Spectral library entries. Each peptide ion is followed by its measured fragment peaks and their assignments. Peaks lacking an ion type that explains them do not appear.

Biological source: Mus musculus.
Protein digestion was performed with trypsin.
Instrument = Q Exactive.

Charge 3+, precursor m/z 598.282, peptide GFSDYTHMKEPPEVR
(110.071,32) imm. H
(120.081,100) imm. F
(136.075,15) imm. Y
(175.119,12) y1+
(177.102,38) a2+
(205.101,4) b2+
(239.113,3) int. TH
(269.107,3) int. HM
(274.187,10) y2+
(500.283,6) y4+
(726.380,8) y6+
(786.357,8) y13-NH3++
(854.472,15) y7+
(985.511,15) y8+
(1122.557,12) y9+
(1386.683,6) y11+
(1501.717,4) y12+
(1588.735,25) y13+
How sure: 99%

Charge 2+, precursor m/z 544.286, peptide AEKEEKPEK
(102.055,10) imm. E
(129.102,100) y1-H2O+
(130.086,10) y1-NH3+
(147.112,20) y1+
(173.092,43) a2+
(201.086,13) b2+
(227.102,8) int. PE
(258.143,8) y2-H2O+
(373.208,56) y3+
(435.732,22) y7-NH3++
(444.244,36) y7++
(458.223,11) b4+
(499.759,21) y8-H2O++
(501.302,14) y4+
(508.763,9) y8++
(515.281,14) int. KEEK
(535.275,11) precursor-H2O++
(587.265,8) b5+
(630.343,17) y5+
(741.376,16) y6-H2O+
(759.392,63) y6+
(887.480,53) y7+
(1087.555,78) precursor+
How sure: 99%

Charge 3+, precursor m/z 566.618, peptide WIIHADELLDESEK
(102.055,18) imm. E
(110.071,52) imm. H
(129.102,59) y1-H2O+
(130.086,20) y1-NH3+
(147.112,34) y1+
(159.091,99) imm. W
(209.103,11) int. HA
(217.081,16) int. ES
(229.117,12) int. LD
(245.076,16) int. DE
(251.149,20) int. IH
(258.145,12) y2-H2O+
(272.175,33) a2+
(276.155,15) y2+
(324.128,13) int. HAD
(363.186,38) y3+
(364.233,11) int. IIH
(453.169,13) int. HADE
(474.214,15) y4-H2O+
(492.228,39) y4+
(607.255,100) y5+
(720.340,95) y6+
(736.373,18) b6+
(833.425,13) y7+
(837.422,13) a7+
(865.417,56) b7+
(962.468,21) y8+
(978.499,23) b8+
(1077.495,28) y9+
(1148.529,50) y10+
(1267.576,13) y11-H2O+
How sure: 99%

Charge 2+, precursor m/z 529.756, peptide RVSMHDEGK
(110.071,18) imm. H
(112.087,2) imm. R-NH3
(129.102,28) y1-H2O+
(130.086,10) y1-NH3+
(147.113,14) y1+
(186.123,7) y2-H2O+
(204.134,23) y2+
(253.093,3) int. HD
(315.166,18) y3-H2O+
(333.176,7) y3+
(343.209,3) b3+
(446.254,9) a4+
(448.203,6) y4+
(456.700,8) b8++
(474.248,24) b4+
(583.313,12) a5+
(585.259,4) y5+
(611.308,28) b5+
(709.306,7) b6-NH3+
(726.334,100) b6+
(827.381,16) a7+
(838.352,2) b7-NH3+
(855.375,32) b7+
(884.400,4) a8+
(912.401,9) b8+
(1058.500,53) precursor+
How sure: 99%